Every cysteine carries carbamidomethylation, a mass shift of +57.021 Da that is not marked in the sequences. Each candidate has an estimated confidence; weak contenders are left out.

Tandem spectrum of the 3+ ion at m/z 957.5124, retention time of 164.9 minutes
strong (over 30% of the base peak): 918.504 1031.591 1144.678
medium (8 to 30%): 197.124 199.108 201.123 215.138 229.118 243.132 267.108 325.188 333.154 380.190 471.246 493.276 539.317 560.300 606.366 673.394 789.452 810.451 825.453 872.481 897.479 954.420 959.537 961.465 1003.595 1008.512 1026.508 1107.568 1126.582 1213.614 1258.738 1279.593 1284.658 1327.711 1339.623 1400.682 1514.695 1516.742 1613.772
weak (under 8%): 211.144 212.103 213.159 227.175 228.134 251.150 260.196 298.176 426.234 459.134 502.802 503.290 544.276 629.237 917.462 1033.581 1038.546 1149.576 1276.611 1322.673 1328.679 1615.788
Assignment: TPVQLLHEIILVDDASTQSHLGDQLK
Confidence: near certain
Modified residues: none
Molecular formula: C126H208N34O42
Theoretical neutral mass: 2869.5185 Da
Precursor error: -1.1 ppm
Bonds covered: 19 of 25
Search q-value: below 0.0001
Protein: Polypeptide N-acetylgalactosaminyltransferase (A0A5K4F6W6)
Position in protein: 154-179
Neutral mass: 2869.515 Da
Order not fixed by the main ion series: T1-P2, L6-H7, T17-Q18, D23-Q24, L25-K26
Fragment matches: 260.196: y2; 503.290: y4; 560.300: y5; 673.394: y6; 810.451: y7; 897.479: y8; 1126.582: y10; 1213.614: y11; 1284.658: y12; 1514.695: y14; 1613.772: y15; 199.108: b2; 298.176: b3; 426.234: b4; 539.317: b5; 789.452: b7; 918.504: b8; 1031.591: b9; 1144.678: b10; 1008.512: y9-NH3; 1327.711: y24-H2O 2+; 1003.595: a9; 213.159: int LV; 215.138: int EI-CO; 227.175: int LL; 228.134: int VQ; 243.132: int EI; 251.150: int LH; 267.108: int HE; 325.188: int PVQ; 380.190: int LHE; 493.276: int LLHE

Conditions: The sample originates from Schistosoma mansoni. Conditions of this sample: material: male head; time: adult, 45 days after mouse infection; sex: male. Protein digestion was performed with trypsin.